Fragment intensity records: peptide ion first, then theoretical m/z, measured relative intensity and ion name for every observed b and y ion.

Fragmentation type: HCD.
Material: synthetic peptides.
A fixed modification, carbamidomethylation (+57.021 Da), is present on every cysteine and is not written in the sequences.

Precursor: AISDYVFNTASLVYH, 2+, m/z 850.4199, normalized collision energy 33
156.077 | 81 = y1
185.128 | 76 = b2
272.160 | 19 = b3
319.140 | 100 = y2
387.187 | 40 = b4
418.208 | 42 = y3
531.293 | 14 = y4
550.251 | 16 = b5
618.325 | 23 = y5
649.319 | 5 = b6
689.362 | 14 = y6
790.409 | 12 = y7
796.388 | 1 = b7
904.452 | 19 = y8
910.430 | 1 = b8
1011.478 | 1 = b9
1051.521 | 40 = y9
1150.589 | 14 = y10
1313.652 | 5 = y11
1428.679 | 3 = y12
1515.711 | 6 = y13

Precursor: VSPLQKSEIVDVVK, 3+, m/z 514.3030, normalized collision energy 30
147.113 | 15 = y1
187.108 | 30 = b2
246.181 | 11 = y2
345.250 | 9 = y3
460.277 | 12 = y4
491.782 | 1 = b9++
508.803 | 7 = y9++
541.316 | 3 = b10++
559.345 | 16 = y5
572.832 | 14 = y10++
629.374 | 28 = y11++
672.429 | 9 = y6
677.901 | 100 = y12++
721.417 | 29 = y13++
801.472 | 6 = y7
888.504 | 20 = y8
1016.599 | 12 = y9
1144.657 | 6 = y10
1196.652 | 1 = b11

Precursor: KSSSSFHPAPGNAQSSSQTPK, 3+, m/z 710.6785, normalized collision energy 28
147.113 | 4 = y1
216.134 | 15 = b2
244.166 | 18 = y2
303.166 | 5 = b3
381.182 | 10 = b7++
429.709 | 5 = b8++
465.227 | 65 = b9++
599.286 | 7 = b12++
601.294 | 100 = y12++
624.299 | 6 = b6
634.805 | 20 = b13++
647.336 | 6 = y6
685.339 | 41 = y14++
698.834 | 18 = b14++
734.368 | 23 = y7
753.868 | 5 = y15++
761.358 | 37 = b7
862.427 | 10 = y8
914.435 | 7 = y18++
929.448 | 45 = b9
933.464 | 7 = y9
943.935 | 13 = b19++
957.951 | 41 = y19++
992.461 | 6 = b20++
1001.467 | 20 = y20++
1201.581 | 39 = y12
1369.671 | 7 = y14

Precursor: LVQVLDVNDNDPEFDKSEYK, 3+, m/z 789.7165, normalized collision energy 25
147.113 | 6 = y1
213.160 | 43 = b2
310.176 | 22 = y2
341.218 | 81 = b3
439.219 | 14 = y3
440.287 | 28 = b4
526.251 | 8 = y4
553.371 | 6 = b5
571.772 | 34 = y9++
629.285 | 5 = y10++
654.346 | 10 = y5
668.398 | 5 = b6
686.307 | 6 = y11++
769.373 | 16 = y6
800.842 | 38 = y13++
850.376 | 35 = y14++
907.889 | 75 = y15++
964.431 | 100 = y16++
1013.966 | 77 = y17++
1077.995 | 64 = y18++
1142.536 | 46 = y9

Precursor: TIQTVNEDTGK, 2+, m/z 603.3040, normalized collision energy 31
147.113 | 29 = y1
204.134 | 10 = y2
215.139 | 57 = b2
305.182 | 22 = y3
343.198 | 13 = b3
420.209 | 15 = y4
444.245 | 9 = b4
496.238 | 17 = y9++
549.251 | 13 = y5
663.294 | 66 = y6
762.363 | 47 = y7
863.411 | 80 = y8
991.469 | 100 = y9

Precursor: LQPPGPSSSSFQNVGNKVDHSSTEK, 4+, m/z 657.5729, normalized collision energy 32
147.113 | 9 = y1
242.150 | 36 = b2
344.667 | 2 = y6++
377.203 | 3 = y3
464.235 | 4 = y4
493.277 | 3 = b5
515.762 | 3 = y9++
551.267 | 5 = y5
572.783 | 4 = y10++
601.294 | 24 = y11++
650.828 | 9 = y12++
688.326 | 11 = y6
707.850 | 23 = y13++
712.338 | 3 = y20+++
763.696 | 18 = y22+++
784.712 | 4 = b23+++
796.047 | 100 = y23+++
803.353 | 8 = y7
851.426 | 3 = b9
902.421 | 9 = y8
938.458 | 5 = b10
975.961 | 3 = y18++
1096.514 | 5 = y21++
1201.581 | 9 = y11

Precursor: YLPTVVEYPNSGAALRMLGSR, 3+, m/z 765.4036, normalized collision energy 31
175.119 | 6 = y1
277.155 | 13 = b2
475.255 | 2 = b4
574.324 | 3 = b5
616.830 | 3 = y12++
665.356 | 67 = y13++
746.888 | 59 = y14++
811.409 | 81 = y15++
860.944 | 100 = y16++
910.478 | 47 = y17++
961.002 | 25 = y18++
1009.528 | 58 = y19++

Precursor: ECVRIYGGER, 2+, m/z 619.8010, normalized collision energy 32
175.119 | 100 = y1
290.081 | 25 = b2
418.204 | 26 = y4
425.730 | 8 = y7++
475.264 | 16 = y8++
545.250 | 18 = b4
555.280 | 82 = y9++
581.268 | 52 = y5
658.334 | 8 = b5
694.352 | 41 = y6
821.397 | 10 = b6
878.419 | 6 = b7
935.440 | 15 = b8
1064.483 | 49 = b9

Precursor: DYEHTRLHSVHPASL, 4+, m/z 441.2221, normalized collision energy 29
110.071 | 45 = imm(H)
132.102 | 68 = y1
219.134 | 28 = y2
279.098 | 8 = b2
387.224 | 8 = y4
401.678 | 3 = b6++
408.140 | 2 = b3
452.249 | 2 = y12+++
459.222 | 42 = b11+++
491.573 | 12 = b12+++
495.264 | 9 = y13+++
515.252 | 26 = b13+++
526.749 | 8 = b8++
544.262 | 41 = b14+++
549.618 | 3 = y14+++
570.265 | 13 = b9++
609.341 | 2 = y11++
619.799 | 15 = b10++
688.329 | 100 = b11++
915.432 | 3 = b7
960.526 | 2 = y9
1052.491 | 2 = b8
1238.591 | 5 = b10

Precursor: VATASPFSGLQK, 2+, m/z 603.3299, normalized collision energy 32
147.113 | 5 = y1
171.113 | 37 = b2
272.160 | 18 = b3
275.171 | 7 = y2
340.192 | 1 = y6++
343.198 | 2 = b4
388.255 | 3 = y3
388.719 | 24 = y7++
430.230 | 3 = b5
432.235 | 11 = y8++
445.277 | 9 = y4
518.277 | 1 = y10++
527.282 | 1 = b6
532.309 | 17 = y5
679.377 | 11 = y6
761.383 | 1 = b8
776.430 | 100 = y7
863.462 | 59 = y8
934.499 | 25 = y9
1035.547 | 30 = y10
1106.584 | 9 = y11

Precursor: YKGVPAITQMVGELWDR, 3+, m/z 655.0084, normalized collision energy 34
175.119 | 52 = y1
290.146 | 8 = y2
292.166 | 7 = b2
365.218 | 8 = b7++
448.255 | 6 = b4
476.225 | 13 = y3
479.771 | 8 = b9++
589.309 | 30 = y4
616.345 | 21 = b6
718.352 | 8 = y5
729.429 | 21 = b7
775.373 | 100 = y6
874.442 | 43 = y7
958.536 | 20 = b9
1005.482 | 28 = y8
1089.576 | 7 = b10
1133.541 | 9 = y9
1234.589 | 9 = y10

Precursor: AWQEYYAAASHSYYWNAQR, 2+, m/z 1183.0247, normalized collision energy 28
175.119 | 17 = y1
258.124 | 11 = b2
303.178 | 9 = y2
374.215 | 9 = y3
386.182 | 22 = b3
488.258 | 29 = y4
515.225 | 48 = b4
674.337 | 37 = y5
678.288 | 36 = b5
727.334 | 5 = y12++
762.853 | 4 = y13++
837.400 | 39 = y6
841.352 | 27 = b6
844.384 | 16 = y14++
912.389 | 36 = b7
925.916 | 43 = y15++
983.426 | 36 = b8
990.437 | 38 = y16++
1000.464 | 30 = y7
1054.463 | 81 = b9
1054.466 | 81 = y17++
1087.496 | 74 = y8
1141.495 | 10 = b10
1147.506 | 10 = y18++
1224.554 | 55 = y9
1278.554 | 14 = b11
1311.587 | 100 = y10
1365.586 | 13 = b12
1382.624 | 91 = y11
1453.661 | 66 = y12
1524.698 | 49 = y13
1528.649 | 5 = b13
1687.761 | 20 = y14
1691.713 | 5 = b14
1850.824 | 9 = y15